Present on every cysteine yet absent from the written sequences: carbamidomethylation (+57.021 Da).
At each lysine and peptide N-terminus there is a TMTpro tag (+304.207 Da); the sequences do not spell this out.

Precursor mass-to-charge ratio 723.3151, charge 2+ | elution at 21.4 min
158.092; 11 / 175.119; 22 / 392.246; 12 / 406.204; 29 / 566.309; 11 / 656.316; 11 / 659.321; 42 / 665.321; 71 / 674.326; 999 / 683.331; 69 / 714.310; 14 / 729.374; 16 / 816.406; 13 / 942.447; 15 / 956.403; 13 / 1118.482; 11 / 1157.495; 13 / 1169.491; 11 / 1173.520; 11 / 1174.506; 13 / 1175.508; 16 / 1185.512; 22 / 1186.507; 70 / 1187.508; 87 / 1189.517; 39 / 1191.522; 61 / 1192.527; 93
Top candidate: SSSYSGS(ph)GSSR
Confidence: 90%
Formula: C48[13C]7H90N15[15N]2O26P
Precursor error: +0.0 ppm
Intensity explained: 64%
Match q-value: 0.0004
Precursor neutral mass: 1444.616 Da
Fragment matches:
ion	m/z
y1-17	158.092
y1	175.119
b1	392.246
y4	406.204
b3	566.309
precursor-98^2	674.326
precursor-18^2	714.310
b4	729.374
b5	816.406
b7-98	942.447
y10-98	956.403

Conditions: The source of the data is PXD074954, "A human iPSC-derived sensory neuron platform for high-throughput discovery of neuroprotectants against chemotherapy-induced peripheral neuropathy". Sample organism: Homo sapiens. Sample conditions: run type: fraction series; extract: Fe-NTA phosphopeptide enrichment; fraction: 21. The protease used was trypsin. Instrument used: Orbitrap Ascend. Fragmentation used: HCD.